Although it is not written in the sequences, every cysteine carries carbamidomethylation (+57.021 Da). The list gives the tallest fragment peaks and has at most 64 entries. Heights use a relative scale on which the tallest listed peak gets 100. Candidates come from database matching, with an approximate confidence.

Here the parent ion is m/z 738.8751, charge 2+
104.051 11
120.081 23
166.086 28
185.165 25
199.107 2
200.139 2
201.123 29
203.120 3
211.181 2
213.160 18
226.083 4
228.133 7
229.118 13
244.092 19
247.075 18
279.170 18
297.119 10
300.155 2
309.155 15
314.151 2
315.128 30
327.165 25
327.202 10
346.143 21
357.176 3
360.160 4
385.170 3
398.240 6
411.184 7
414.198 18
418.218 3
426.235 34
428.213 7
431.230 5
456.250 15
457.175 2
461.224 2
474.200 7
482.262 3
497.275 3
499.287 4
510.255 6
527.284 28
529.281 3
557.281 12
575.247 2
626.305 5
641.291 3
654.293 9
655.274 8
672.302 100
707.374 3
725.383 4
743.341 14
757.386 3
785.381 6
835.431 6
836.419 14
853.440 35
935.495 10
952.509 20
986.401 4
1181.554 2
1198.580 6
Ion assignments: 166.086 = y1, 279.170 = y2, 213.160 = b2, 327.202 = b3, 527.284 = b5, 725.383 = b7, 853.440 = b8, 952.509 = b9, 1198.580 = b11, 510.255 = b5-NH3, 707.374 = b7-H2O, 835.431 = b8-H2O, 836.419 = b8-NH3, 1181.554 = b11-NH3, 185.165 = a2, 499.287 = a5, 297.119 = int NEA-H2O, 309.155 = int PTQ-H2O, 315.128 = int NEA, 327.165 = int PTQ, 346.143 = int VMD, 357.176 = int INE, 360.160 = int MDI, 426.235 = int PTQV, 428.213 = int INEA, 474.200 = int QVMD, 672.302 = int PTQVMD, 104.051 = imm. M, 120.081 = imm. F
Top hit: VINEAPTQVMDIF [secure]
Monoisotopic mass: 1475.7330 Da | Intensity explained: 67% | Cleavages seen: 8 of 12 | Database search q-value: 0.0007 | Protein match: RCC1-like domain-containing protein (SMACR_00722, A0A8S9A1E7) | Species: Sordaria macrospora | Observed mass: 1475.736 Da | Termini: one end was not made by the enzyme

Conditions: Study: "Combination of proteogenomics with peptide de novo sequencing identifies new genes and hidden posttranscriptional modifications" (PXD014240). The biological material was derived from Sordaria macrospora. Sample details: strain: R19027 (wild type); genotype: wild type; genome: PRJNA391581; material: mycelium; time: 7 days; medium: BMM liquid medium; method: trypsin digestion, pH 8. Digestion was done with trypsin.